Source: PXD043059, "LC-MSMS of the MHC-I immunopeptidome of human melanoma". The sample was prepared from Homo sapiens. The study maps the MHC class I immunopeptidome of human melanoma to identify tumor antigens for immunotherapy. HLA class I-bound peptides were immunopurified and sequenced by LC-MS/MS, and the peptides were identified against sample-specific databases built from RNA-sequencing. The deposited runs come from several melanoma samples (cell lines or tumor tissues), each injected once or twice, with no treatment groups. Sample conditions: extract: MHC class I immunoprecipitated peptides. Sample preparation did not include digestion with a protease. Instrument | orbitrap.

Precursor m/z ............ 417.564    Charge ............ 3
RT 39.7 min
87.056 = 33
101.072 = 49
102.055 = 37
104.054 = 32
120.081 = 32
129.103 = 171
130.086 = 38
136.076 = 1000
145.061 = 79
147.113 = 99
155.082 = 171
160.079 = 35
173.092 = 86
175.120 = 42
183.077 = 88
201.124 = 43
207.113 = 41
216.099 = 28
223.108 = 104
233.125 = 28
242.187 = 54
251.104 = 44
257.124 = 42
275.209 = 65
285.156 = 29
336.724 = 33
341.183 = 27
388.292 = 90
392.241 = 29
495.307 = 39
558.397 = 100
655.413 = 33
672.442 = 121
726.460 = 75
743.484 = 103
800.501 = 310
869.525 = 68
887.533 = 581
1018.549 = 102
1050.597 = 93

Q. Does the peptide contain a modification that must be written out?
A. No modifications to list.

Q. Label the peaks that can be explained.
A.
147.113 → y1
275.209 → y2
388.292 → y3
558.397 → y5
672.442 → y6
336.724 → y6^2
743.484 → y7
800.501 → y8
887.533 → y9
1050.597 → y10
129.103 → y1-H2O
130.086 → y1-NH3
655.413 → y6-NH3
726.460 → y7-NH3
392.241 → y8-NH3^2
869.525 → y9-H2O
183.077 → b2-H2O
102.055 → a1
173.092 → a2
145.061 → SG internal
216.099 → SGA internal
223.108 → YS-CO internal
242.187 → LK internal
251.104 → YS internal
285.156 → NGI internal
87.056 → imm N
136.076 → imm Y

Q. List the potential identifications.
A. EAYSGANGILKK
Probability: 0.99

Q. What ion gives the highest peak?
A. The peak at m/z 136.076 belongs to imm Y, i.e. the immonium ion of tyrosine.